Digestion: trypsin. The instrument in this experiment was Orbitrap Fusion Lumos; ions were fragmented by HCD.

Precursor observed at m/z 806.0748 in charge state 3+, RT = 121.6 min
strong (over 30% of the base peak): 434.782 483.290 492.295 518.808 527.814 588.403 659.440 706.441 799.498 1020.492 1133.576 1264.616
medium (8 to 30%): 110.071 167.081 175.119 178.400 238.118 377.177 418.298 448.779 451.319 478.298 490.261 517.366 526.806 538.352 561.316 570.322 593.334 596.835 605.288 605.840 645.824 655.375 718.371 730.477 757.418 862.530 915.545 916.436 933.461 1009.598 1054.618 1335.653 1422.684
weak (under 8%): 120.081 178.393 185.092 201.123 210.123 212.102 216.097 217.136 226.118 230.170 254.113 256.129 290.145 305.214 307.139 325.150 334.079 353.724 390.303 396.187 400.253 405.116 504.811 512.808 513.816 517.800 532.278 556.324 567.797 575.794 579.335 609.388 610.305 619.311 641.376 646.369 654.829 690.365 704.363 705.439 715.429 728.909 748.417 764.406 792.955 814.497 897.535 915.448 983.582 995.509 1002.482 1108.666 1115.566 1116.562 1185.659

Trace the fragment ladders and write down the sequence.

At charge 3+, a precursor m/z of 806.0748 gives a neutral mass of 2415.203 Da.

y fragments, read from the C-terminus, starting with one water and one proton (19.018):
y1 175.119: +156.101 = R
y2 290.145: +115.026 = D
y3 377.177: +87.032 = S
y4 490.261: +113.084 = L/I
y5 605.288: +115.027 = D
y6 718.371: +113.083 = L/I
y8 933.461: +215.090 = maybe N + T, or Q + S; order not shown
y9 1020.492: +87.031 = S
y10 1133.576: +113.084 = L/I
y11 1264.616: +131.040 = M
y12 1335.653: +71.037 = A
y13 1422.684: +87.031 = S
From the final y ion to the whole peptide (MH+): 993.53 = unidentified residues

Starting from a proton (1.007), the b series reads from the N-terminus:
b1 418.298: +417.291 = L/I with the terminal +304.21
b2 517.366: +99.068 = V
b3 588.403: +71.037 = A
b4 659.440: +71.037 = A
b5 730.477: +71.037 = A

Joining the ladders at b 730.477 and y 1422.684: 264.06 = unidentified residues

The steps fix (+304.21)-LVAAA[264.06 Da]SAMLS[215.090 Da]LDLSDR, where a mass stands for residues that they leave open. L stands for leucine or isoleucine, which have the same mass.

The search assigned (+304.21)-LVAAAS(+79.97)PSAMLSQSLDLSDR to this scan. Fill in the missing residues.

264.06: S(+79.97)P, 264.051 by calculation
215.090: QS, 215.091 by calculation
Peptide mass: 2415.204 Da (calculated).

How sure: firm, 99%
Ions assigned: 175.12 -> y1+, 290.15 -> y2+, 377.18 -> y3+, 490.26 -> y4+, 605.29 -> y5+, 718.37 -> y6+, 933.46 -> y8+, 1020.49 -> y9+, 1133.58 -> y10+, 1264.62 -> y11+, 1335.65 -> y12+, 1422.68 -> y13+, 418.30 -> b1+, 517.37 -> b2+, 588.40 -> b3+, 659.44 -> b4+, 730.48 -> b5+, 915.45 -> y8-H2O+, 916.44 -> y8-NH3+, 1002.48 -> y9-H2O+, 1115.57 -> y10-H2O+, 799.50 -> b6-H3PO4+, 983.58 -> b8-H3PO4+, 1054.62 -> b9-H3PO4+, 1185.66 -> b10-H3PO4+, 390.30 -> a1+, 167.08 -> int. PS-H2O, 185.09 -> int. PS, 201.12 -> int. LS, 216.10 -> int. SQ, 238.12 -> int. PSA-H2O, 256.13 -> int. PSA, 305.21 -> intact tag, 1116.56 -> y10-H2O+ 13C